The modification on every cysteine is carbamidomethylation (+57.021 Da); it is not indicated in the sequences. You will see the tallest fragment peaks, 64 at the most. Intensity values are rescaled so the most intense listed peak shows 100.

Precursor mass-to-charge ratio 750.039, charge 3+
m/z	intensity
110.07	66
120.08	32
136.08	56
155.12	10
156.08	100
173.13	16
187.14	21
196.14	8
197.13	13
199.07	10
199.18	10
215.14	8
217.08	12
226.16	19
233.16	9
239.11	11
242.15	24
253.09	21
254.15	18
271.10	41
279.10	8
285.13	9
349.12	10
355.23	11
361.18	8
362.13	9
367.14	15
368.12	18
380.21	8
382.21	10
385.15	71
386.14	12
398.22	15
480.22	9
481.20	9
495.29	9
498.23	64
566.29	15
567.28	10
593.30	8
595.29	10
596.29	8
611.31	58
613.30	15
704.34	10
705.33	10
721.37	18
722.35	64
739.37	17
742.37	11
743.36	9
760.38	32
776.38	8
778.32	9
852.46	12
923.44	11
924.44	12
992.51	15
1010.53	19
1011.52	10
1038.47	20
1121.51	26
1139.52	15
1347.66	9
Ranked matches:
  LFHTNFYDTVGTIQLINDH	high, 99%
Monoisotopic mass: 2247.0960 Da | Matched intensity: 82% | Bond coverage: 14 of 18 | Protein: Kallistatin (SERPINA4, P29622) | Position in protein: 167-185 | Organism: Homo sapiens | Precursor neutral mass: 2247.095 Da
Matched peaks: 156.08 is y1+ | 385.15 is y3+ | 110.07 is imm(H) | 722.35 is y6-NH3+ | 498.23 is y4+ | 611.31 is y5+ | 136.08 is imm(Y) | 271.10 is y2+ | 120.08 is imm(F) | 760.38 is b6+ | 1121.51 is b9-H2O+ | 242.15 is int. IQ | 253.09 is y2-H2O+ | 187.14 is int. TI-CO | 1038.47 is b8+ | 1010.53 is y9+ | 721.37 is y6-H2O+ | 368.12 is y3-NH3+ | 739.37 is y6+ | 398.22 is b3+ | 1139.52 is b9+ | 613.30 is b5+ | 367.14 is y3-H2O+ | 992.51 is y9-H2O+ | 197.13 is int. TI-H2O | 217.08 is int. DT | 852.46 is y7+ | 924.44 is b7+ 13C | 923.44 is b7+ | 355.23 is int. IQL | 742.37 is b6-H2O+ | 239.11 is int. HT | 595.29 is b5-H2O+ | 199.07 is int. DT-H2O | 480.22 is y4-H2O+ | 481.20 is y4-NH3+ | 285.13 is int. FH | 233.16 is a2+ | 279.10 is int. YD | 380.21 is b3-H2O+ | 593.30 is y5-H2O+ | 215.14 is int. TI | 361.18 is y6-H2O++

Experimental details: The sample was prepared from Homo sapiens. Ions fragmented via HCD.